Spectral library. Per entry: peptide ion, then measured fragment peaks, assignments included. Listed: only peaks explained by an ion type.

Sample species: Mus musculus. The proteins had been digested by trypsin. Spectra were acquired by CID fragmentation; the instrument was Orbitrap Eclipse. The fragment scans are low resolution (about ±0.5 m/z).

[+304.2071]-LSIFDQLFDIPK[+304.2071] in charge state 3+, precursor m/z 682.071
451.23(30) y1; 504.88(67) b6(2+)
548.44(741) y2; 549.62(201) y2+i
561.59(282) b7(2+); 634.73(109) b8(2+)
692.70(226) b9(2+); 749.24(999) b10(2+)
765.42(20) b4; 776.40(24) y4
777.30(14) y4+i; 1008.59(23) b6
1121.57(15) b7; 1383.65(34) b9
1384.68(29) b9+i
Reliability: 0.99

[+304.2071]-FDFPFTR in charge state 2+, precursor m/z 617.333
276.08(29) y2; 567.37(902) b2
608.34(106) parent-H2O(2+); 667.44(999) y5
714.44(125) b3; 958.52(113) b5
1059.57(65) b6; 1060.43(14) b6+i
Reliability: 0.99

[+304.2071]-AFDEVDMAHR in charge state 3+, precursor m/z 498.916
174.99(125) y1; 257.64(130) y4(2+)
312.18(148) y2; 315.28(161) y5(2+)
364.79(196) y6(2+); 376.32(114) b1
383.31(355) y3; 420.32(176) y7-H2O(2+)
429.48(178) y7(2+); 433.86(110) b5(2+)
486.81(247) y8(2+); 492.95(91) parent-H2O(3+)
514.27(320) y4; 515.10(29) y4+i
523.42(234) b2; 629.26(999) y5
630.16(191) y5+i; 638.42(479) b3
639.43(66) b3+i; 660.73(88) b9(2+)
728.38(121) y6; 729.21(47) y6+i
767.42(987) b4; 768.47(148) b4+i
839.41(200) y7-H2O; 857.36(24) y7
866.46(114) b5; 867.34(34) b5+i
981.49(188) b6; 982.58(48) b6+i
1183.49(32) b8
Reliability: 0.99

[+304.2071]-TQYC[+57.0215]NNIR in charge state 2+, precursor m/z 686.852
385.28(78) y3-NH3; 406.41(273) b1
516.27(210) y4 or b2-H2O; 534.24(288) b2
669.40(311) a3; 676.49(269) y5
677.83(999) parent-H2O(2+); 697.37(208) b3
839.43(478) y6; 857.44(373) b4
967.44(577) y7; 971.38(179) b5
1068.43(307) b6-NH3; 1085.48(426) b6
Reliability: 0.99